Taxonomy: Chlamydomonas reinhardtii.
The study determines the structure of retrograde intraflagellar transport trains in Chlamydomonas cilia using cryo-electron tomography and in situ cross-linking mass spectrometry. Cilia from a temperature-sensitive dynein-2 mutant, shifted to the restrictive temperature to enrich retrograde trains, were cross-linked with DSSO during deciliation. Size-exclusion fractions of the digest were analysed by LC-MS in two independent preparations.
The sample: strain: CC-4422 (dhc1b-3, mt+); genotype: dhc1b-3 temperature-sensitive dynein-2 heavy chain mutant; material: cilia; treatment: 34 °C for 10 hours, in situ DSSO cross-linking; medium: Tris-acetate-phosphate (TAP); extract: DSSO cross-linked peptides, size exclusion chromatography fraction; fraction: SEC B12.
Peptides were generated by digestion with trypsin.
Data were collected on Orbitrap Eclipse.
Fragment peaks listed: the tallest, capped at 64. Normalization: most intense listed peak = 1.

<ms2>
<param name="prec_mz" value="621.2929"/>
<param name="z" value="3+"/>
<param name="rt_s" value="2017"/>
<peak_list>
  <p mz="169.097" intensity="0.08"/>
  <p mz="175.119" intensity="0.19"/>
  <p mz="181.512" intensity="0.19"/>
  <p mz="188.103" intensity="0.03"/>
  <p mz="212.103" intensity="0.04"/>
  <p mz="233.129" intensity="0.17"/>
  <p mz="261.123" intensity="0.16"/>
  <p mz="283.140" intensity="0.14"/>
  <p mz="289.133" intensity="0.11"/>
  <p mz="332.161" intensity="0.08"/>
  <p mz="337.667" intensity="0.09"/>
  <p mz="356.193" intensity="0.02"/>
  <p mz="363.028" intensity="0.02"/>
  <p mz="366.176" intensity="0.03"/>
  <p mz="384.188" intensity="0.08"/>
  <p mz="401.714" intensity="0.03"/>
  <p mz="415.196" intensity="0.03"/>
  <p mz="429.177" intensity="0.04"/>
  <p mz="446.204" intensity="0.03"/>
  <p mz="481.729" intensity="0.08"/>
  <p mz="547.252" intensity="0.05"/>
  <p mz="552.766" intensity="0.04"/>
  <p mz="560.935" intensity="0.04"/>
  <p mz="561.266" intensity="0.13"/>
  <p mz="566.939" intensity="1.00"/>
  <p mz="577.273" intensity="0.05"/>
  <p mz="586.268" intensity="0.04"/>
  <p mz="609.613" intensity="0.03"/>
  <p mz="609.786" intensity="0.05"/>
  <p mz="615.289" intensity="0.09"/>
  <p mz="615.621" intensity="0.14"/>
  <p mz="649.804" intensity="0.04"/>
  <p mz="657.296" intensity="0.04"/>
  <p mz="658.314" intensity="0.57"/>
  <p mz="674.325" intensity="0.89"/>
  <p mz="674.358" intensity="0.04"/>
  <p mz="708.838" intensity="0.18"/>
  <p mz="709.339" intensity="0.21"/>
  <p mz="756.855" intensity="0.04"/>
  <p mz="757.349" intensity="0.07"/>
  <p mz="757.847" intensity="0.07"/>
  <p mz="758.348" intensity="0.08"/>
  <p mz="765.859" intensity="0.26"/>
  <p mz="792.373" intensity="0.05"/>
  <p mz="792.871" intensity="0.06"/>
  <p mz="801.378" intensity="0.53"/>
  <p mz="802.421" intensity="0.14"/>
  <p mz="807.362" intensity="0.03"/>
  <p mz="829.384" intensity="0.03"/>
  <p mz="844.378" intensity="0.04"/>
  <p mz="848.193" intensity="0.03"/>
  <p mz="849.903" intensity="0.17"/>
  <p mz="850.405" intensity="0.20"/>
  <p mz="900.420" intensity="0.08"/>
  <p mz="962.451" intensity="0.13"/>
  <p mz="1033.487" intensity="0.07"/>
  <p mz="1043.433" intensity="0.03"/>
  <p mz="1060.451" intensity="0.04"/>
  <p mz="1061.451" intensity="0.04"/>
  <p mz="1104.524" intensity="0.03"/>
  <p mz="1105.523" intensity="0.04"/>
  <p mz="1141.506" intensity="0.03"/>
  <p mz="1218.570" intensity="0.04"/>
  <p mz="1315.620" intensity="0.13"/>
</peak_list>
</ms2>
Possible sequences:
1. YPANTPNAAC[Carbamidomethyl]KPTWDR 0.99
Monoisotopic mass: 1860.8577 Da
Explained intensity: 91%
Cleavages seen: 13 of 15
Neutral mass: 1860.857 Da
Ion assignments: 169.10 [internal PA], 175.12 [y1], 212.10 [internal PN], 233.13 [a2], 261.12 [b2], 283.14 [internal PAN], 289.13 [internal C[Carbamidomethyl]K], 332.16 [b3], 337.67 [y5++], 384.19 [internal PANT], 401.71 [y6++], 429.18 [b4-NH3], 446.20 [b4], 481.73 [y7++], 547.25 [b5], 552.77 [y9++], 566.94 [y15+++], 577.27 [y4], 586.27 [b11-NH3++], 609.79 [y10++], 615.29 [p-H2O+++], 615.62 [p-NH3+++], 649.80 [y11-NH3++], 657.30 [y5-NH3], 658.31 [y11++], 674.33 [y5], 708.84 [y12++], 709.34 [y12++ iso1], 756.86 [y13-H2O++], 757.35 [y13-NH3++], 757.85 [y13-NH3++ iso1], 758.35 [b7], 765.86 [y13++], 792.37 [y14-H2O++], 792.87 [y14-NH3++], 801.38 [y14++], 802.42 [y6], 829.38 [b8], 844.38 [b15++], 849.90 [y15++], 850.41 [y15++ iso1], 900.42 [b9], 962.45 [y7], 1033.49 [y8], 1043.43 [b10-NH3], 1060.45 [b10], 1061.45 [b10 iso1], 1104.52 [y9], 1105.52 [y9 iso1], 1218.57 [y10], 1315.62 [y11]